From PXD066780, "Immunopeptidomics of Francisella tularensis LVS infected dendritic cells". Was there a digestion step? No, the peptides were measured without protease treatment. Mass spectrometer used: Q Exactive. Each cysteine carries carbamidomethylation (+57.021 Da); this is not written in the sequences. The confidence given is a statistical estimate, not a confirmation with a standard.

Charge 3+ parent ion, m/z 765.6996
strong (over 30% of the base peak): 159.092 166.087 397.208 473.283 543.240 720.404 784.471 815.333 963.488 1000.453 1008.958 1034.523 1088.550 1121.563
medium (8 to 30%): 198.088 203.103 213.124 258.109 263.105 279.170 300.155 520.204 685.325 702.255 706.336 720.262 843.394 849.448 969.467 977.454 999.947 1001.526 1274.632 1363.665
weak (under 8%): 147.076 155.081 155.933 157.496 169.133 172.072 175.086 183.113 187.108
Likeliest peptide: EDGDM[Oxidation]RLVNGASANEGRVEIF
Assignment confidence: good, 90%
Calculated monoisotopic mass: 2294.0597 Da
Mass error: +7.5 ppm
Bond coverage: 9 of 20
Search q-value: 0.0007
Source protein: Galectin-3-binding protein (Lgals3bp, Q07797)
Residues: 20-40
Marked peaks: {"y1 +F": 166.09, "y2 +I": 279.17, "y6": 720.40, "y7 +E": 849.45, "y8 +N": 963.49, "y9 +A": 1034.52, "y10 +S": 1121.56, "y13 +NGA": 1363.67, "b6": 720.26, "b19^2": 1008.96, "b6-18": 702.26, "b7-18": 815.33, "b10-18^2": 543.24, "b19-18^2": 999.95, "b19-17^2": 1000.45, "internal NG": 172.07}